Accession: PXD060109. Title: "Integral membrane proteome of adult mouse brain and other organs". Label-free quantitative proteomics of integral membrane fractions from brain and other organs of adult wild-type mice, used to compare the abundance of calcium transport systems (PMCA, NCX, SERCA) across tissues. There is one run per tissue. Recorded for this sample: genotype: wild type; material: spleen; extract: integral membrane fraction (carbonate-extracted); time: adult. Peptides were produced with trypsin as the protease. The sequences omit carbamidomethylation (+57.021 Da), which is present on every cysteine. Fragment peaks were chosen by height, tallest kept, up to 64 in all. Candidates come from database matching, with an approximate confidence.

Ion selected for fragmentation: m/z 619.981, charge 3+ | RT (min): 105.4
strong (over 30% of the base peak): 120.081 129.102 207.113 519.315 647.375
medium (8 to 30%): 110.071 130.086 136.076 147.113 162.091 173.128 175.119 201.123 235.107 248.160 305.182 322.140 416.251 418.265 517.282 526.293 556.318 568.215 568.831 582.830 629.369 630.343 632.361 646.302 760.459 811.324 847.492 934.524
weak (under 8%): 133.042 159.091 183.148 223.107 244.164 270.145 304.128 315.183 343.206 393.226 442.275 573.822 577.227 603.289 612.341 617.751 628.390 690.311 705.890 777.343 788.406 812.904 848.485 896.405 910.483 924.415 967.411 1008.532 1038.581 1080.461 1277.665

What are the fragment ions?
147.113 (y1 +K) | 248.160 (y2 +T) | 305.182 (y3 +G) | 418.265 (y4 +L) | 519.315 (y5 +T) | 647.375 (y6 +Q) | 760.459 (y7 +I) | 847.492 (y8 +S) | 934.524 (y9 +S) | 1277.665 (y12 +DDL) | 235.107 (b2 +SF) | 322.140 (b3 +S) | 811.324 (b7) | 924.415 (b8 +L) | 129.102 (y1-H2O) | 130.086 (y1-NH3) | 201.123 (y4-NH3 2+) | 629.369 (y6-H2O) | 630.343 (y6-NH3) | 315.183 (y6-H2O 2+) | 304.128 (b3-H2O) | 1080.461 (b10-H2O) | 207.113 (a2) | 120.081 (Imm-F)

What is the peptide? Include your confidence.
SFSMKDDLSSIQTLGTK (very high)

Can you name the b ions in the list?
b2, b3, b7 and b8.

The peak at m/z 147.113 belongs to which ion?
Peak at m/z 147.113, assigned y1: the last residue (K), charge 1+.

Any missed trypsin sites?
1; cleavage was missed after K5.